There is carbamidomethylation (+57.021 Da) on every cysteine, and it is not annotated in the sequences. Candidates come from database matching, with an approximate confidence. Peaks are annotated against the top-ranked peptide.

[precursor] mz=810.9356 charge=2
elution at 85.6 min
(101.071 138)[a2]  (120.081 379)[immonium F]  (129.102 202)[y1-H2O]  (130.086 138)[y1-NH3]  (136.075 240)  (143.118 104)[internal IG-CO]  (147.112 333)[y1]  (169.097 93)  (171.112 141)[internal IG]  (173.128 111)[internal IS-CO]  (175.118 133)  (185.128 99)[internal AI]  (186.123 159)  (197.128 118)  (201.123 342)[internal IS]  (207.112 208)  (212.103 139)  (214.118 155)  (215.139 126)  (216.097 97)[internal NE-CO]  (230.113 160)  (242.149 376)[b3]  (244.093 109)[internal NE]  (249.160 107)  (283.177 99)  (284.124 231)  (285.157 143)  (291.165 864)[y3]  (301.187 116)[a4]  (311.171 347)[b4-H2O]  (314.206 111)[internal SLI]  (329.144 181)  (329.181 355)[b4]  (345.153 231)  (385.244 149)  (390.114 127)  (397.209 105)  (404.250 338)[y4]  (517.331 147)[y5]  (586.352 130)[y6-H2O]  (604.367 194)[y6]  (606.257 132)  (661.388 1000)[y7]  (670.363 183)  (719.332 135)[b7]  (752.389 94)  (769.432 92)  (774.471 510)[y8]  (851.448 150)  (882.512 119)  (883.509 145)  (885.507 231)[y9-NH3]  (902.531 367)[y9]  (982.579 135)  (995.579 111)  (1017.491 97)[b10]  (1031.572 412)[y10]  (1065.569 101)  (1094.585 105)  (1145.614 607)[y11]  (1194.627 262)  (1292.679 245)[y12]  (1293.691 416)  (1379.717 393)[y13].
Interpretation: GAISFNEQIGSLIGSK, probability 99%
Modifications: none
Molecular formula: C71H117N19O24
Calculated monoisotopic mass: 1619.8519 Da
Error: +2.9 ppm
Intensity explained: 65%
Bond coverage: 12 of 15
Residues whose order the peaks leave open: G1-I3, G14-S15

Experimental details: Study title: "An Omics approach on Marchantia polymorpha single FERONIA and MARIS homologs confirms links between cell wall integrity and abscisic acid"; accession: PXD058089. The sample analysed here came from Marchantia polymorpha. Experimental condition: run type: fraction series; material: thallus with rhizoids; pooled conditions: Tak-1, Tak-2, Mpfer-1, Mpmri-1; extract: strong cation exchange fractionation; fraction: SCX fraction 6. Protease used: trypsin. Acquisition: HCD on Q Exactive Plus.